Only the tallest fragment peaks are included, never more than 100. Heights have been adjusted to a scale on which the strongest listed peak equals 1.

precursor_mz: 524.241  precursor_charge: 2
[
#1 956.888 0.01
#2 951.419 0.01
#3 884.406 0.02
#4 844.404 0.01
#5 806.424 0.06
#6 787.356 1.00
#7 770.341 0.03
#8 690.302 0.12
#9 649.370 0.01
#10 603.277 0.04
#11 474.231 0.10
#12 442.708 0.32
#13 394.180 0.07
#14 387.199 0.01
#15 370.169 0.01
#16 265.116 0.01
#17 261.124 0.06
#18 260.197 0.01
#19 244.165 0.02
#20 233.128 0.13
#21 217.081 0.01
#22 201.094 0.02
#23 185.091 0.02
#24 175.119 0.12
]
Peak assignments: y1+ +R at 175.12, y3+ +PD at 387.20, y4+ +S at 474.23, y5+ +E at 603.28, y6+ +S at 690.30, y7+ +P at 787.36, y7++ at 394.18, y8+ +P at 884.41, y8++ at 442.71, b2+ +YP at 261.12, y3-NH3+ at 370.17, y7-NH3+ at 770.34, a2+ at 233.13, internal-PS at 185.09, internal-SE at 217.08
Hits: {"YPPSESPDR": "99%"}
Elemental formula: C45H66N12O17
Intensity explained: 93%
Neutral mass: 1046.467 Da

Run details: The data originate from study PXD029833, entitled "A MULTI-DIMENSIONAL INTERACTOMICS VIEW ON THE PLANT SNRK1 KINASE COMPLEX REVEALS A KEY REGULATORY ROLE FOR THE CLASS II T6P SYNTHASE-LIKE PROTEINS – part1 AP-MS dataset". Biological source: Arabidopsis thaliana. The protease here was trypsin.